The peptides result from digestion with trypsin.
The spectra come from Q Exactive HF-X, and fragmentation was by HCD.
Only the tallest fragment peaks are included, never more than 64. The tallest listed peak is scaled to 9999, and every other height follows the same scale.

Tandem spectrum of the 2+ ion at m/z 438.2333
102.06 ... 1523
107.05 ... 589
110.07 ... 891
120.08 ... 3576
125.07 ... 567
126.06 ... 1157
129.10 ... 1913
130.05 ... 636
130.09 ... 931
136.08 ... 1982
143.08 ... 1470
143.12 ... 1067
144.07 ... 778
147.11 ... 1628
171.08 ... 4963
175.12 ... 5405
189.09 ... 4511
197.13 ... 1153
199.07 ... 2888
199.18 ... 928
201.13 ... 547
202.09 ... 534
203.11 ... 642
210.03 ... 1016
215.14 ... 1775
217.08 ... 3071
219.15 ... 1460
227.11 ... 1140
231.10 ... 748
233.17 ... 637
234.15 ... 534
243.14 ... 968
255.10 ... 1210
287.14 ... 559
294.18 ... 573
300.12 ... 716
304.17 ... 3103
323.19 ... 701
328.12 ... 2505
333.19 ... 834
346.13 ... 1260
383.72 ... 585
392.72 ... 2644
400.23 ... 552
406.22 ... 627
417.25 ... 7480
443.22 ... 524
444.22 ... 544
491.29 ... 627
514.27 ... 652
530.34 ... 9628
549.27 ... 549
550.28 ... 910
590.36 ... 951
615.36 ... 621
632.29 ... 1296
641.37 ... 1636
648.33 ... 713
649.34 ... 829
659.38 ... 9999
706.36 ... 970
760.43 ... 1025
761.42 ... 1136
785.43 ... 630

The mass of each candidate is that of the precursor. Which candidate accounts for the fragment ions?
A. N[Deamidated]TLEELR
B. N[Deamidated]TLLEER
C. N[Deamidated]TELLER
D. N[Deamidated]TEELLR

Candidate C: N[Deamidated]TELLER. Matched b and y ions stand at 5 for A, 5 for B, 8 for C and 6 for D.

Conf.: 0.98
Labelled peaks: 102.06 -> Imm-E; 175.12 -> y1; 189.09 -> a2; 199.07 -> b2-H2O; 203.11 -> int(TE-CO); 215.14 -> int(EL-CO); 217.08 -> b2; 231.10 -> int(TE); 243.14 -> int(EL); 287.14 -> y2-NH3; 304.17 -> y2; 328.12 -> b3-H2O; 346.13 -> b3; 400.23 -> y3-NH3; 417.25 -> y3; 530.34 -> y4; 641.37 -> y5-H2O; 659.38 -> y5; 760.43 -> y6